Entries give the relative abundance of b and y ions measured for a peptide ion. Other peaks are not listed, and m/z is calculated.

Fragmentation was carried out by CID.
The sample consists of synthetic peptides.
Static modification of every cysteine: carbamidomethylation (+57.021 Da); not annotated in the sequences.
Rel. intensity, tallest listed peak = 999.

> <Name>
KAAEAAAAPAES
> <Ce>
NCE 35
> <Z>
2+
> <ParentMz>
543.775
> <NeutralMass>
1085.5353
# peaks
MZ=235.092 | h=30 | id=y2;
MZ=391.214 | h=30 | id=b9²⁺;
MZ=400.219 | h=30 | id=b4;
MZ=403.182 | h=659 | id=y4;
MZ=426.732 | h=60 | id=b10²⁺;
MZ=471.256 | h=50 | id=b5;
MZ=474.219 | h=190 | id=y5;
MZ=491.254 | h=999 | id=b11²⁺;
MZ=613.330 | h=240 | id=b7;
MZ=616.294 | h=30 | id=y7;
MZ=684.367 | h=849 | id=b8;
MZ=687.331 | h=20 | id=y8;
MZ=781.420 | h=20 | id=b9;
MZ=852.457 | h=160 | id=b10;
MZ=981.500 | h=30 | id=b11
$$$$

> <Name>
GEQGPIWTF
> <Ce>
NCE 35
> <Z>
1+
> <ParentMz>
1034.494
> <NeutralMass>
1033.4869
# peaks
MZ=372.151 | h=20 | id=b4;
MZ=453.213 | h=60 | id=y3;
MZ=469.204 | h=10 | id=b5;
MZ=582.288 | h=360 | id=b6;
MZ=663.350 | h=200 | id=y5;
MZ=720.372 | h=250 | id=y6;
MZ=768.367 | h=999 | id=b7;
MZ=848.430 | h=350 | id=y7;
MZ=869.415 | h=839 | id=b8
$$$$

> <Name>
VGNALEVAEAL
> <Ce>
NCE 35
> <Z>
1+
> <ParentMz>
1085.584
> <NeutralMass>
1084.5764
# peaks
MZ=584.304 | h=50 | id=b6;
MZ=631.330 | h=20 | id=y6;
MZ=683.372 | h=100 | id=b7;
MZ=744.414 | h=20 | id=y7;
MZ=754.409 | h=100 | id=b8;
MZ=883.452 | h=400 | id=b9;
MZ=954.489 | h=999 | id=b10;
MZ=986.515 | h=30 | id=y10
$$$$

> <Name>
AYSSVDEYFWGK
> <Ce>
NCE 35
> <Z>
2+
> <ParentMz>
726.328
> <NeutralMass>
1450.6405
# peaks
MZ=235.108 | h=120 | id=b2;
MZ=322.140 | h=80 | id=b3;
MZ=390.214 | h=300 | id=y3;
MZ=409.172 | h=30 | id=b4;
MZ=472.711 | h=80 | id=y7²⁺;
MZ=508.240 | h=170 | id=b5;
MZ=537.282 | h=250 | id=y4;
MZ=609.277 | h=250 | id=y10²⁺;
MZ=623.267 | h=100 | id=b6;
MZ=690.809 | h=50 | id=y11²⁺;
MZ=700.345 | h=160 | id=y5;
MZ=752.310 | h=20 | id=b7;
MZ=829.388 | h=180 | id=y6;
MZ=915.373 | h=100 | id=b8;
MZ=944.415 | h=999 | id=y7;
MZ=1043.483 | h=200 | id=y8;
MZ=1062.442 | h=180 | id=b9;
MZ=1130.515 | h=260 | id=y9;
MZ=1217.547 | h=649 | id=y10;
MZ=1248.521 | h=240 | id=b10;
MZ=1305.542 | h=20 | id=b11
$$$$

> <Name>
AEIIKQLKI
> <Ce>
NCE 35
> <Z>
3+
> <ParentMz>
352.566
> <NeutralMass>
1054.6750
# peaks
MZ=201.087 | h=160 | id=b2;
MZ=314.171 | h=60 | id=b3;
MZ=315.221 | h=30 | id=y5²⁺;
MZ=371.763 | h=130 | id=y6²⁺;
MZ=427.255 | h=20 | id=b4;
MZ=428.305 | h=999 | id=y7²⁺;
MZ=492.826 | h=120 | id=y8²⁺;
MZ=629.434 | h=10 | id=y5
$$$$

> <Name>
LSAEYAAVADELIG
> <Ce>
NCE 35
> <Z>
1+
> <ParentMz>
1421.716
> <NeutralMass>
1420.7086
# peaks
MZ=706.341 | h=20 | id=b7;
MZ=716.383 | h=20 | id=y7;
MZ=787.420 | h=40 | id=y8;
MZ=805.409 | h=80 | id=b8;
MZ=858.457 | h=30 | id=y9;
MZ=876.446 | h=50 | id=b9;
MZ=991.473 | h=70 | id=b10;
MZ=1021.520 | h=20 | id=y10;
MZ=1120.516 | h=250 | id=b11;
MZ=1233.600 | h=709 | id=b12;
MZ=1346.684 | h=999 | id=b13
$$$$